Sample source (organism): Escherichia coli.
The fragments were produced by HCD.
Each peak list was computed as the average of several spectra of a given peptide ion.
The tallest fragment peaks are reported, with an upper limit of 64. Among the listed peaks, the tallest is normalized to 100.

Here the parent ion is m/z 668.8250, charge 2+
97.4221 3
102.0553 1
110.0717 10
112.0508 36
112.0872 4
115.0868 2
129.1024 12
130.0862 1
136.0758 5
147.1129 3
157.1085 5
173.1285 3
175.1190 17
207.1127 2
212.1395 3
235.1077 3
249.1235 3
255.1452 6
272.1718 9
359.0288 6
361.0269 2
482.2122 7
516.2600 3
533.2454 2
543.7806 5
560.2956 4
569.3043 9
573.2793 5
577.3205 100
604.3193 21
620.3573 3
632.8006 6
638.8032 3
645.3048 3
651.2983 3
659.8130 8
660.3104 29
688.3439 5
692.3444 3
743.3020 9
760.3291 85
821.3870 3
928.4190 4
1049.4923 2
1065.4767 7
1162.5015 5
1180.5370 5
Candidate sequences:
- RMVEEDPAHPR - 0.99
Chemical formula: C55H89N19O18S; Bond coverage: 8 of 10; From protein: DNA-binding dual transcriptional regulator OmpR (ompR, P0AA16)
Ion assignments: 102.0553: E immonium; 110.0717: H immonium; 112.0872: R-17 immonium; 157.1085: y1-18; 175.1190: y1; 255.1452: y2-17; 272.1718: y2; 516.2600: b4; 533.2454: b9^2; 560.2956: y5-17; 577.3205: y5; 645.3048: b5; 659.8130: prec-18^2; 660.3104: prec-17^2; 692.3444: y6; 743.3020: b6-17; 760.3291: b6; 821.3870: y7; 928.4190: b8; 1049.4923: y9; 1065.4767: b9; 1180.5370: y10